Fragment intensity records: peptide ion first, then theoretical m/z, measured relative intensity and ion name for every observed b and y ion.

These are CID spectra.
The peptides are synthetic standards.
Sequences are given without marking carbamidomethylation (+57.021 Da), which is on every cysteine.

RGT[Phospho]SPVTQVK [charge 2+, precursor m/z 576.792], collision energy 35
[214.130, 12] (b2)
[246.181, 9] (y2)
[374.240, 4] (y3)
[390.176, 4] (b7^2)
[395.144, 17] (b3)
[454.205, 10] (b8^2)
[470.231, 2] (y8^2)
[475.287, 16] (y4)
[482.176, 8] (b4)
[498.742, 2] (y9^2)
[503.740, 5] (b9^2)
[671.409, 25] (y6)
[678.297, 16] (b6)
[758.441, 100] (y7)
[779.345, 2] (b7)
[907.403, 16] (b8)
[939.455, 6] (y8)
[996.476, 1] (y9)
[1006.472, 19] (b9)

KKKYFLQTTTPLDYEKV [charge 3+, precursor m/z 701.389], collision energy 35
[246.181, 4] (y2)
[257.197, 2] (b2)
[375.224, 1] (y3)
[385.292, 1] (b3)
[432.229, 13] (y7^2)
[468.787, 14] (b7^2)
[482.753, 2] (y8^2)
[519.311, 24] (b8^2)
[533.277, 2] (y9^2)
[538.287, 12] (y4)
[548.355, 10] (b4)
[569.835, 21] (b9^2)
[620.358, 90] (b10^2)
[647.830, 12] (y11^2)
[653.314, 25] (y5)
[668.885, 20] (b11^2)
[695.424, 3] (b5)
[725.427, 15] (b12^2)
[766.398, 3] (y6)
[777.906, 3] (y13^2)
[782.940, 29] (b13^2)
[808.508, 11] (b6)
[859.438, 4] (y14^2)
[863.451, 83] (y7)
[864.472, 51] (b14^2)
[923.485, 9] (y15^2)
[928.993, 100] (b15^2)
[936.567, 19] (b7)
[964.499, 23] (y8)
[987.533, 36] (y16^2)
[993.041, 8] (b16^2)
[1037.614, 2] (b8)
[1065.546, 17] (y9)
[1138.662, 1] (b9)
[1166.594, 12] (y10)
[1239.710, 5] (b10)

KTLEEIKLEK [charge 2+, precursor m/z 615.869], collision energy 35
[230.150, 4] (b2)
[276.155, 5] (y2)
[343.234, 3] (b3)
[389.239, 15] (y3)
[444.755, 3] (y7^2)
[472.277, 7] (b4)
[478.295, 4] (b8^2)
[501.298, 9] (y8^2)
[517.334, 13] (y4)
[542.816, 21] (b9^2)
[551.821, 100] (y9^2)
[601.319, 9] (b5)
[630.419, 14] (y5)
[714.403, 14] (b6)
[759.461, 18] (y6)
[842.498, 17] (b7)
[888.504, 23] (y7)
[955.582, 13] (b8)
[1001.588, 41] (y8)
[1084.625, 37] (b9)
[1102.635, 65] (y9)

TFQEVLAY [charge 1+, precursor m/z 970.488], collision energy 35
[377.182, 2] (b3)
[506.225, 5] (b4)
[605.293, 17] (b5)
[718.377, 41] (b6)
[722.372, 2] (y6)
[789.414, 100] (b7)

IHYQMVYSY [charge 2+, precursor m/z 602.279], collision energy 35
[182.081, 11] (y1)
[251.150, 20] (b2)
[269.113, 39] (y2)
[386.694, 1] (b6^2)
[414.214, 5] (b3)
[432.177, 68] (y3)
[468.226, 7] (b7^2)
[511.742, 34] (b8^2)
[531.245, 9] (y4)
[542.272, 6] (b4)
[662.285, 4] (y5)
[673.313, 12] (b5)
[772.381, 100] (b6)
[790.344, 1] (y6)
[935.444, 72] (b7)
[953.407, 2] (y7)
[1022.476, 36] (b8)

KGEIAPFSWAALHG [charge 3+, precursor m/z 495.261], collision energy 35
[213.098, 8] (y2)
[234.632, 1] (y5^2)
[298.674, 10] (b6^2)
[315.166, 1] (b3)
[326.182, 19] (y3)
[327.672, 40] (y6^2)
[371.188, 44] (y7^2)
[372.208, 7] (b7^2)
[397.219, 81] (y4)
[415.724, 25] (b8^2)
[428.250, 12] (b4)
[444.722, 2] (y8^2)
[468.257, 100] (y5)
[499.287, 35] (b5)
[508.764, 50] (b9^2)
[528.767, 5] (y10^2)
[544.282, 73] (b10^2)
[579.801, 35] (b11^2)
[596.340, 7] (b6)
[636.343, 13] (b12^2)
[654.336, 29] (y6)
[678.341, 1] (y13^2)
[704.872, 11] (b13^2)
[741.368, 18] (y7)
[743.409, 39] (b7)
[830.441, 31] (b8)
[888.436, 1] (y8)
[1016.520, 2] (b9)

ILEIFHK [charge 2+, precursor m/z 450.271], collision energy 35
[147.113, 2] (y1)
[227.175, 28] (b2)
[284.172, 2] (y2)
[337.187, 3] (y5^2)
[356.218, 9] (b3)
[393.729, 10] (y6^2)
[431.240, 9] (y3)
[469.302, 2] (b4)
[544.324, 18] (y4)
[673.367, 100] (y5)
[753.429, 7] (b6)
[786.451, 17] (y6)

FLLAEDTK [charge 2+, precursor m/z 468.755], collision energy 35
[248.160, 8] (y2)
[261.160, 45] (b2)
[338.679, 2] (y6^2)
[363.187, 2] (y3)
[374.244, 10] (b3)
[445.281, 4] (b4)
[492.230, 6] (y4)
[563.267, 26] (y5)
[676.351, 100] (y6)
[689.350, 9] (b6)
[789.435, 2] (y7)

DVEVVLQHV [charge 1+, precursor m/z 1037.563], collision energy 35
[344.145, 12] (b3)
[383.204, 5] (y3)
[443.214, 34] (b4)
[496.288, 19] (y4)
[542.282, 41] (b5)
[595.356, 14] (y5)
[655.366, 35] (b6)
[694.425, 14] (y6)
[783.425, 18] (b7)
[823.467, 15] (y7)
[920.484, 100] (b8)
[922.536, 19] (y8)

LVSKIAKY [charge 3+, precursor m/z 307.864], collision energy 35
[182.081, 2] (y1)
[213.160, 11] (b2)
[214.647, 2] (b4^2)
[247.652, 5] (y4^2)
[355.216, 100] (y6^2)
[370.755, 2] (b7^2)
[381.213, 3] (y3)
[404.750, 57] (y7^2)
[494.297, 4] (y4)

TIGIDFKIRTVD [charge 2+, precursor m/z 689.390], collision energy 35
[215.139, 8] (b2)
[233.113, 1] (y2)
[272.160, 14] (b3)
[385.245, 7] (b4)
[388.221, 1] (b7^2)
[439.758, 12] (y7^2)
[444.763, 2] (b8^2)
[490.262, 28] (y4)
[497.272, 7] (y8^2)
[500.271, 13] (b5)
[522.814, 11] (b9^2)
[553.814, 11] (y9^2)
[573.338, 31] (b10^2)
[582.325, 90] (y10^2)
[603.346, 35] (y5)
[622.872, 100] (b11^2)
[638.867, 18] (y11^2)
[647.340, 10] (b6)
[731.441, 23] (y6)
[775.435, 7] (b7)
[878.509, 36] (y7)
[888.519, 21] (b8)
[993.536, 53] (y8)
[1044.620, 6] (b9)
[1106.620, 6] (y9)
[1145.668, 6] (b10)
[1163.642, 33] (y10)

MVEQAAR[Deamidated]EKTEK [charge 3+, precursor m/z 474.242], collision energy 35
[231.116, 19] (b2)
[360.159, 3] (b3)
[396.217, 4] (y6^2)
[431.735, 6] (y7^2)
[458.713, 13] (b8^2)
[467.254, 13] (y8^2)
[488.217, 1] (b4)
[522.761, 6] (b9^2)
[531.283, 10] (y9^2)
[559.254, 1] (b5)
[573.285, 1] (b10^2)
[595.804, 100] (y10^2)
[630.292, 2] (b6)
[634.341, 1] (y5)
[637.806, 2] (b11^2)
[645.338, 57] (y11^2)

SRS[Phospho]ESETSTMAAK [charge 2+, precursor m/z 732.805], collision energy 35
[218.150, 9] (y2)
[244.140, 17] (b2)
[289.187, 23] (y3)
[378.632, 1] (b6^2)
[411.139, 18] (b3)
[420.228, 18] (y4)
[429.155, 1] (b7^2)
[463.218, 1] (y9^2)
[521.275, 28] (y5)
[523.195, 5] (b9^2)
[540.181, 15] (b4)
[588.716, 11] (b10^2)
[608.307, 40] (y6)
[611.239, 18] (y11^2)
[624.234, 10] (b11^2)
[627.213, 13] (b5)
[659.753, 13] (b12^2)
[689.289, 12] (y12^2)
[709.355, 100] (y7)
[756.256, 22] (b6)
[838.398, 27] (y8)
[857.304, 10] (b7)
[925.430, 70] (y9)
[1045.383, 5] (b9)
[1054.472, 44] (y10)
[1176.424, 14] (b10)
[1221.470, 52] (y11)
[1247.461, 44] (b11)
[1318.498, 51] (b12)